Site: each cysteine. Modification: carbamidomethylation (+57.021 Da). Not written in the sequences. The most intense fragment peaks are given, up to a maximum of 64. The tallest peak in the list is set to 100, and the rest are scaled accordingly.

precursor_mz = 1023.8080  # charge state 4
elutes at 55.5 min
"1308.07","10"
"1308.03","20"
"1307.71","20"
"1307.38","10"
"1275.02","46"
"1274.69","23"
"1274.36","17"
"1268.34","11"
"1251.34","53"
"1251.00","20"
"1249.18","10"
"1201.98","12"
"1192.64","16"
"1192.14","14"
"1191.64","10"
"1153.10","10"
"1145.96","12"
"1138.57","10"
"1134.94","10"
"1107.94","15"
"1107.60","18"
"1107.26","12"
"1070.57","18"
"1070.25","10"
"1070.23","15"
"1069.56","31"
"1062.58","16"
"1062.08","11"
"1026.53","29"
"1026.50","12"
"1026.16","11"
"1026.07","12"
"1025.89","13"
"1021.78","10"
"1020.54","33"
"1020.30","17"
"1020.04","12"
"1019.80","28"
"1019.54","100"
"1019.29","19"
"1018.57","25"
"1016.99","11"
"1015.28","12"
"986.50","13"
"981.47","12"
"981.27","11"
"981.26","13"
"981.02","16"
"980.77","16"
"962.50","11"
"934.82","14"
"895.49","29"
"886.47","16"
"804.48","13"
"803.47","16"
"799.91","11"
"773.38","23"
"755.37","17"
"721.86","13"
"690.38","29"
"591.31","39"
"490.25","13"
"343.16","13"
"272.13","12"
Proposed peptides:
1. TAVATDTILNQKGQGVICVYVAIGQKASSVSQ[Deamidated]IVTTLEK (60%)
2. TAVATDTILNQKGQGVICVYVAIGQ[Deamidated]KASSVSQIVTTLEK (20%)
The peaks do not settle the modification site.
Precursor neutral mass: 4091.203 Da
Annotated peaks, taking the likeliest candidate:
272.13 b3
343.16 b4
490.25 y4
591.31 y5
690.38 y6
755.37 b8-H2O
773.38 b8
803.47 y7
886.47 b9
895.49 y17^2
980.77 y19^2
1019.54 y9
1062.58 y20^2
1069.56 y30^3
1107.60 b21-H2O^2 or y31^3
1191.64 y22^2
1251.00 y35^3
1274.69 y12-H2O or y36^3

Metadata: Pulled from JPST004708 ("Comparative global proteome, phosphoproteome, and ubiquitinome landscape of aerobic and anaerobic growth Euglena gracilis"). The sample was sourced from Euglena gracilis. Conditions of this sample: strain: NIES-48; material: cells; treatment: anaerobic (sealed, dark, no shaking, 2 days); medium: nitrogen-free modified Cramer-Myers medium pH 3.5; extract: K-epsilon-GG ubiquitin remnant peptide enrichment; method: timsTOF HT, 60 min gradient, DDA. The proteins were cleaved with trypsin. Expect fragment mass errors of up to 0.5 m/z.